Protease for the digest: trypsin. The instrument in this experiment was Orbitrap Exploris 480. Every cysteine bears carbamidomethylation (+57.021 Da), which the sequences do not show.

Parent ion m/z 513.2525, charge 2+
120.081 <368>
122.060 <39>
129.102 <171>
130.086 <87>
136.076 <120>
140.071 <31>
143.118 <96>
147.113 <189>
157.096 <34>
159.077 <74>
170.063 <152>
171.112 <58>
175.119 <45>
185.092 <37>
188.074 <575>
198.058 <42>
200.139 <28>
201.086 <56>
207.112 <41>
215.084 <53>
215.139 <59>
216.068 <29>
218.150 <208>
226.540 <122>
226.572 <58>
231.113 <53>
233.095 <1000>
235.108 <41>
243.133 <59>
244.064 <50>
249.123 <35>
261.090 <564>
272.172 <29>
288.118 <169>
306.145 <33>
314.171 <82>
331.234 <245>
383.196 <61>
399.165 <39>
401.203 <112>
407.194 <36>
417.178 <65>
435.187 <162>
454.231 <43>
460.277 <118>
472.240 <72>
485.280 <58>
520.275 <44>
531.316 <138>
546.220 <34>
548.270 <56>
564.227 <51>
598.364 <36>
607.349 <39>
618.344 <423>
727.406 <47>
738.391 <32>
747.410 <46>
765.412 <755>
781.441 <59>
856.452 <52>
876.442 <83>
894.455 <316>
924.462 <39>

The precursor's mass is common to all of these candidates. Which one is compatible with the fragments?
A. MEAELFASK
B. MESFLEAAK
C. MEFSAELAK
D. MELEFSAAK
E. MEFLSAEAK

The peptide is MEFSAELAK (C). Number of matched b and y ions: 4 for A, 6 for B, 9 for C, 5 for D and 6 for E.

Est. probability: 0.99
Fragment ions: 120.081 (imm. F), 129.102 (y(1)-H2O), 130.086 (y(1)-NH3), 147.113 (y(1)), 159.077 (internal SA), 200.139 (y(2)-H2O), 201.086 (internal AE), 207.112 (internal FS-CO), 215.139 (internal EL-CO), 218.150 (y(2)), 233.095 (a(2)), 235.108 (internal FS), 243.133 (internal EL), 261.090 (b(2)), 288.118 (internal SAE), 306.145 (internal FSA), 314.171 (internal AEL), 331.234 (y(3)), 401.203 (internal SAEL), 435.187 (internal EFSA), 460.277 (y(4)), 531.316 (y(5)), 618.344 (y(6)), 765.412 (y(7)), 876.442 (y(8)-H2O), 894.455 (y(8))
Likely interfering peptide: GLEEIVNPR, charge 2, m/z 513.78; its peaks: 171.112 (b(2)), 175.119 (y(1)), 272.172 (y(2)), 485.280 (y(4)), 598.364 (y(5)), 727.406 (y(6)), 856.452 (y(7))